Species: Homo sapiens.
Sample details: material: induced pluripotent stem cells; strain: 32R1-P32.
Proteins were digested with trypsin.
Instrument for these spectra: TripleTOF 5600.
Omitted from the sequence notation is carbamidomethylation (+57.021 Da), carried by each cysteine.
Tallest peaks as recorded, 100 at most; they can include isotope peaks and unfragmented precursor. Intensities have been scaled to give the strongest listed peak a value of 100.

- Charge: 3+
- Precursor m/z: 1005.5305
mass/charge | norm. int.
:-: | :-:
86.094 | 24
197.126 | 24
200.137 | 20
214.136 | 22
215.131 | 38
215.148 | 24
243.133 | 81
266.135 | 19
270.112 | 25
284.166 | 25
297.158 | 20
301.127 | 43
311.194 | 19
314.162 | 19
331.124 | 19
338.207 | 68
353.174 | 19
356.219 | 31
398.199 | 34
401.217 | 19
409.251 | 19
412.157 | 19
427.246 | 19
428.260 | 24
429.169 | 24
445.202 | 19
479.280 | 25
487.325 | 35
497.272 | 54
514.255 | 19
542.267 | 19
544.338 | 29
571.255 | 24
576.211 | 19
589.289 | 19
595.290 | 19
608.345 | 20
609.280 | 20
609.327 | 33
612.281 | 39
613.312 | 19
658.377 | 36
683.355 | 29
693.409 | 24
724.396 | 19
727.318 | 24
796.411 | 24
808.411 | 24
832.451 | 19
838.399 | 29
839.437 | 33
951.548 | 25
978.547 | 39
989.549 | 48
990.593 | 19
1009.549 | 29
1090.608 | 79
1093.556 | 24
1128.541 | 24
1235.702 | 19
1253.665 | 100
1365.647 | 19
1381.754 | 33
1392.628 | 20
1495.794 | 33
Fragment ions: 487.325: y5 | 544.338: y6 +G | 658.377: y7 +N | 989.549: y10 +SML | 1090.608: y11 +T | 1253.665: y12 +Y | 243.133: b2 +EI | 356.219: b3 +L | 338.207: b3-H2O | 409.251: b4-H2O | 497.272: internal PSVNV | 86.094: immonium L/I
Candidate: EILAPSVNVDPVVWNQYTSMLNGGLAVK
Estimated confidence: high
Modifications: none
Elemental formula: C136H216N34O41S
Theoretical neutral mass: 3013.5583 Da
Intensity explained: 32%
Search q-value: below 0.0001
Observed mass: 3013.570 Da